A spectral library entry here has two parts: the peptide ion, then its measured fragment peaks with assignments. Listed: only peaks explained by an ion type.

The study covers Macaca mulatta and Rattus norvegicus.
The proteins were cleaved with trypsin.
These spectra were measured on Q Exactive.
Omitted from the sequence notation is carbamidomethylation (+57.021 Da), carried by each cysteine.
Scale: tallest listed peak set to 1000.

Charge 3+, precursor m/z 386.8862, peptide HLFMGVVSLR
86.096;531 "imm L/I"
104.053;186 "imm M"
110.071;646 "imm H"
175.119;457 "y1+"
223.153;188 "a2+"
251.149;411 "b2+"
375.232;852 "y3+"
380.205;257 "b3-H2O+"
398.216;239 "b3+"
474.300;1000 "y4+"
586.279;356 "b5+"
How sure: 99%